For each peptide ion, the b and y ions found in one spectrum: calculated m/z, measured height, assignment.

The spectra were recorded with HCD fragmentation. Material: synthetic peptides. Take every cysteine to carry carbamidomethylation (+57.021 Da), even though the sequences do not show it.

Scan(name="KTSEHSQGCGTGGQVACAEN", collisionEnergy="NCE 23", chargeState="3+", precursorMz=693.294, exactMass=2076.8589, peak_list={
    133.061: (62, "y1"),
    262.103: (17, "y2"),
    333.140: (11, "y3"),
    399.691: (1, "b7++"),
    428.201: (1, "b8++"),
    446.225: (1, "b4"),
    493.171: (15, "y4"),
    508.217: (2, "b9++"),
    536.727: (1, "b10++"),
    564.208: (10, "y5"),
    583.283: (1, "b5"),
    587.251: (3, "b11++"),
    615.762: (2, "b12++"),
    644.273: (3, "b13++"),
    663.277: (3, "y6"),
    670.315: (1, "b6"),
    708.302: (40, "b14++"),
    757.836: (56, "b15++"),
    793.355: (74, "b16++"),
    798.374: (2, "b7"),
    848.357: (1, "y8"),
    873.370: (50, "b17++"),
    905.378: (1, "y9"),
    908.889: (61, "b18++"),
    924.865: (1, "y18++"),
    973.410: (100, "b19++"),
    1015.426: (1, "b9"),
    1063.447: (1, "y11"),
    1072.448: (1, "b10"),
    1173.495: (1, "b11"),
    1230.517: (1, "b12"),
    1280.499: (1, "y13"),
    1287.538: (1, "b13"),
    1415.597: (1, "b14"),
    1514.665: (1, "b15"),
    1585.702: (1, "b16")
})

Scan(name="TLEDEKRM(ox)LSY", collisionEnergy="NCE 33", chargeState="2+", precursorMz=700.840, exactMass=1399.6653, peak_list={
    182.081: (17, "y1"),
    215.139: (100, "b2"),
    269.113: (25, "y2"),
    344.182: (12, "b3"),
    436.727: (5, "b7++"),
    459.209: (15, "b4"),
    471.739: (7, "y7++"),
    510.245: (8, "b8++"),
    529.253: (10, "y8++"),
    566.787: (11, "b9++"),
    588.251: (4, "b5"),
    593.774: (37, "y9++"),
    610.303: (16, "b10++"),
    650.316: (22, "y10++"),
    685.334: (20, "y5"),
    813.429: (21, "y6"),
    872.447: (8, "b7"),
    942.471: (21, "y7"),
    1019.483: (4, "b8"),
    1057.498: (29, "y8"),
    1186.541: (41, "y9")
})

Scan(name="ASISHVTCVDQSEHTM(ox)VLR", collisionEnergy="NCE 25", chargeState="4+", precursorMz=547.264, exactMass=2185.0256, peak_list={
    159.076: (21, "b2"),
    175.119: (3, "y1"),
    348.687: (3, "b7++"),
    386.710: (4, "y6++"),
    411.196: (5, "y10+++"),
    428.703: (9, "b8++"),
    444.219: (3, "y11+++"),
    451.232: (3, "y7++"),
    478.237: (4, "b9++"),
    494.748: (14, "y8++"),
    496.251: (3, "b5"),
    497.562: (3, "y12+++"),
    531.245: (2, "y13+++"),
    535.750: (2, "b10++"),
    558.777: (25, "y9++"),
    595.320: (3, "b6"),
    609.954: (19, "y15+++"),
    616.290: (77, "y10++"),
    633.617: (4, "b17+++"),
    635.354: (2, "y5"),
    638.965: (52, "y16+++"),
    665.825: (23, "y11++"),
    671.312: (5, "b18+++"),
    676.659: (100, "y17+++"),
    696.367: (4, "b7"),
    705.670: (86, "y18+++"),
    745.840: (14, "y12++"),
    772.413: (3, "y6"),
    796.364: (15, "y13++"),
    845.898: (11, "y14++"),
    856.398: (14, "b8"),
    914.427: (4, "y15++"),
    957.943: (2, "y16++")
})

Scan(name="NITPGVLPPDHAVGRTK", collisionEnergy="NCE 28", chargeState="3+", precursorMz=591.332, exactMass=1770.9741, peak_list={
    147.113: (2, "y1"),
    228.134: (32, "b2"),
    329.182: (18, "b3"),
    384.727: (2, "y7++"),
    461.283: (1, "y4"),
    490.767: (1, "y9++"),
    539.294: (24, "y10++"),
    560.352: (1, "y5"),
    595.836: (9, "y11++"),
    631.389: (2, "y6"),
    645.370: (1, "y12++"),
    673.881: (11, "y13++"),
    722.407: (100, "y14++"),
    768.448: (5, "y7"),
    772.931: (45, "y15++"),
    829.473: (1, "y16++"),
    980.527: (2, "y9"),
    1077.580: (16, "y10"),
    1190.664: (2, "y11")
})

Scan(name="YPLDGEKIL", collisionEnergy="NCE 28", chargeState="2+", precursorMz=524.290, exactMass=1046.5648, peak_list={
    132.102: (19, "y1"),
    245.186: (14, "y2"),
    261.123: (22, "b2"),
    373.281: (5, "y3"),
    374.207: (7, "b3"),
    394.232: (2, "y7++"),
    402.200: (2, "b7++"),
    442.758: (100, "y8++"),
    458.742: (24, "b8++"),
    489.234: (10, "b4"),
    559.345: (12, "y5"),
    674.372: (33, "y6"),
    675.298: (10, "b6"),
    787.456: (36, "y7"),
    803.393: (40, "b7"),
    884.509: (19, "y8"),
    916.477: (11, "b8")
})

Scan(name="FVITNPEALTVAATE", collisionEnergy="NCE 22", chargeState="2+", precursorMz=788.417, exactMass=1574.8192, peak_list={
    148.060: (16, "y1"),
    247.144: (28, "b2"),
    249.108: (100, "y2"),
    320.145: (21, "y3"),
    360.228: (18, "b3"),
    391.182: (22, "y4"),
    461.276: (9, "b4"),
    490.251: (12, "y5"),
    575.319: (28, "b5"),
    591.298: (22, "y6"),
    704.383: (7, "y7"),
    775.420: (3, "y8"),
    801.414: (4, "b7"),
    872.451: (11, "b8"),
    985.535: (17, "b9"),
    1001.515: (23, "y10"),
    1086.583: (9, "b10"),
    1115.558: (3, "y11"),
    1185.651: (8, "b11"),
    1216.606: (1, "y12"),
    1256.688: (10, "b12"),
    1327.726: (11, "b13"),
    1329.690: (3, "y13")
})